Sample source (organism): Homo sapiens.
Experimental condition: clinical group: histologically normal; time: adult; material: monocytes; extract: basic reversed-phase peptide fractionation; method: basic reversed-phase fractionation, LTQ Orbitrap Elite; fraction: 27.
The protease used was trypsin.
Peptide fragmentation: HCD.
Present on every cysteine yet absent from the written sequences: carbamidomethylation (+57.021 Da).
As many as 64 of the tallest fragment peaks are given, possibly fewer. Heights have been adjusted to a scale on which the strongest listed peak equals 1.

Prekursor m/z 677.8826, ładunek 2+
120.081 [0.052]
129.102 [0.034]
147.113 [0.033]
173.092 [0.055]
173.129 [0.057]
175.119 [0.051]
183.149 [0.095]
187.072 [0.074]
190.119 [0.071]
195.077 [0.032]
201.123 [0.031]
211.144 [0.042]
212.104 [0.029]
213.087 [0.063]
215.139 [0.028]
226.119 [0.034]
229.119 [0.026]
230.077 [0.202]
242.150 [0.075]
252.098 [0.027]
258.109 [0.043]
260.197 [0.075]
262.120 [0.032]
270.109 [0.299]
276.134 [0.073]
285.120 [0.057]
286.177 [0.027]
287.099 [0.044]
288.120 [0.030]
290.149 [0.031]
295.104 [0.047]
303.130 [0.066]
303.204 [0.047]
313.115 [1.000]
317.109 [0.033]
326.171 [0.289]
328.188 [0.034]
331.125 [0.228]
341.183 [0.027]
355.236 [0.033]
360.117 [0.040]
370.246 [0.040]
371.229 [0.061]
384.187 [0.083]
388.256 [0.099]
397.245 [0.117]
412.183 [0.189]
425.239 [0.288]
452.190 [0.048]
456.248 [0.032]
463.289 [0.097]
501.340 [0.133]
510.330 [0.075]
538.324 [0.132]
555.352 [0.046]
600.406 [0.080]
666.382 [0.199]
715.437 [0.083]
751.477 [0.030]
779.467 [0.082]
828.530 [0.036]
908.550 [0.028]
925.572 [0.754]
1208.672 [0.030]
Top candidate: [Carbamyl]-GETVPLDVLQIK (almost certain, 99%)
Mods: carbamylation on the N-terminus; Theoretical neutral mass: 1353.7504 Da; Matched intensity: 71%; Source protein: Acylglycerol kinase, mitochondrial (AGK, Q53H12); Organism: Homo sapiens; Measured neutral mass: 1353.751 Da
Annotated peaks:
129.102,y1-H2O+
147.113,y1+
173.129,int(TV-CO)
183.149,int(PL-CO)
201.123,int(TV)
211.144,int(PL)
229.119,int(LD)
230.077,b2+
242.150,int(LQ)
260.197,y2+
303.130,a3+
313.115,b3-H2O+
326.171,int(PLD)
328.188,int(LDV)
331.125,b3+
355.236,int(LQI)
370.246,y3-H2O+
371.229,y3-NH3+
388.256,y3+
412.183,b4-H2O+
425.239,int(VPLD)
456.248,int(DVLQ)
463.289,y8++
501.340,y4+
538.324,int(PLDVL)
600.406,y5+
666.382,int(PLDVLQ)
715.437,y6+
908.550,y8-NH3+
925.572,y8+